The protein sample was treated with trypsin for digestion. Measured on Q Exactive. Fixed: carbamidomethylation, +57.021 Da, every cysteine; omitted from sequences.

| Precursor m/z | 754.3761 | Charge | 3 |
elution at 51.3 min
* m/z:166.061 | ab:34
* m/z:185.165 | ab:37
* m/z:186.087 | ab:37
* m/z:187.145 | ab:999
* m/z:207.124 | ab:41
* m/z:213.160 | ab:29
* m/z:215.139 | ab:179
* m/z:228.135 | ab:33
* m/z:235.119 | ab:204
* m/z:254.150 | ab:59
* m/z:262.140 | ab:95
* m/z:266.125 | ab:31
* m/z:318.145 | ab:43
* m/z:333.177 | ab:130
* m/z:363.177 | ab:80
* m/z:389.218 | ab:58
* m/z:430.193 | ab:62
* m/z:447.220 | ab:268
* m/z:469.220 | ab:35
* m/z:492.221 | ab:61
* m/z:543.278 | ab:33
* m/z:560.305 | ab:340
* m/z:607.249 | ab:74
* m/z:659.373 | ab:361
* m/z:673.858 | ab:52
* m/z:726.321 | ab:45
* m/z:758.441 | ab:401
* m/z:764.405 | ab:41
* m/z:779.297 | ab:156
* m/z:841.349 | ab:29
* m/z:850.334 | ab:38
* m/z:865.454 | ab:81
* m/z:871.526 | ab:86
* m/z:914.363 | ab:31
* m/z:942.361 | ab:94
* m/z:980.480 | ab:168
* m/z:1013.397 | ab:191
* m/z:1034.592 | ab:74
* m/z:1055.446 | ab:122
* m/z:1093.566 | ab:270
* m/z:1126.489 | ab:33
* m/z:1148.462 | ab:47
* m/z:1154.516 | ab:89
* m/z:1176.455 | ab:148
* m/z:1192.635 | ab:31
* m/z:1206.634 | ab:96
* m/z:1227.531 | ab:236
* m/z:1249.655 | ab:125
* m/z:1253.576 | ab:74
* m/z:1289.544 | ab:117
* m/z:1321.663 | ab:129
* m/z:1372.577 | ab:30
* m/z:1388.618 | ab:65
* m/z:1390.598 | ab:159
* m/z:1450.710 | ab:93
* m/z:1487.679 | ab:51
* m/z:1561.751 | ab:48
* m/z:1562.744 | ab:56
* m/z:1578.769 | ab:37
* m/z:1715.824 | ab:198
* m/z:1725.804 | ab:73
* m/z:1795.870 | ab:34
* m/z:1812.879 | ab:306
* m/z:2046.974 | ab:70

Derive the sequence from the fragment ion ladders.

A neutral mass of 2260.106 Da follows from the precursor at m/z 754.3761 with charge 3+.

y ions, from the C-terminus, starting at water plus a proton (19.018):
y2 262.140: +243.122 = maybe D + K, or R + S; order not shown
y3 333.177: +71.037 = A
y4 447.220: +114.043 = N
y5 560.305: +113.085 = L/I
y6 659.373: +99.068 = V
y7 758.441: +99.068 = V
y8 871.526: +113.085 = L/I
y9 1034.592: +163.066 = Y
y11 1206.634: +172.042 = maybe D + G; order not shown
y12 1321.663: +115.029 = perhaps D
y13 1450.710: +129.047 = E
y14 1578.769: +128.059 = Q
y15 1715.824: +137.055 = H
y16 1812.879: +97.055 = P
y18 2046.974: +234.095 = maybe A + Y, or F + S, or H + P; order not shown
Gap between the last y ion and the whole peptide (MH+): 214.14 = maybe L/I + T; order not shown

Reading the b ions from the N-terminus, with a proton (1.007) as the start:
b2 215.139: +214.132 = maybe L/I + T; order not shown
b ion 1227.531: +1012.392 = a gap, not read here
b ion 1390.598: +163.067 = Y

These steps get as far as [214.132 Da][234.095 Da]PHQE[115.029 Da][172.042 Da]YLVVLNA[243.122 Da], leaving the gaps open. L = Leu or Ile.

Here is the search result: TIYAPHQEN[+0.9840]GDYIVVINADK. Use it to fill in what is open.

214.132 Da is TI, whose residues add up to 214.132.
234.095 Da is YA, whose residues add up to 234.100.
115.029 Da is N[+0.9840], whose residues add up to 115.027.
172.042 Da is GD, whose residues add up to 172.048.
243.122 Da is DK, whose residues add up to 243.122.
Its calculated mass is 2260.101 Da, and the precursor gives 2260.106.

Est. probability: 99%
Fragment ions: {"262.140": "y_2", "333.177": "y_3", "447.220": "y_4", "560.305": "y_5", "659.373": "y_6", "758.441": "y_7", "871.526": "y_8", "1034.592": "y_9", "1206.634": "y_11", "1321.663": "y_12", "1450.710": "y_13", "1578.769": "y_14", "1715.824": "y_15", "1812.879": "y_16", "2046.974": "y_18", "215.139": "b_2", "1227.531": "b_11", "1390.598": "b_12", "430.193": "y_4-NH3", "543.278": "y_5-NH3", "1561.751": "y_14-NH3", "1372.577": "b_12-H2O", "187.145": "a_2", "185.165": "internal IV-CO", "186.087": "internal NA", "207.124": "internal PH-CO", "213.160": "internal IV", "228.135": "internal IN", "235.119": "internal PH", "266.125": "internal HQ", "363.177": "internal PHQ", "469.220": "internal YAPH", "492.221": "internal PHQE", "607.249": "internal PHQEN[+0.9840]", "1562.744": "y_14-NH3 M+1"}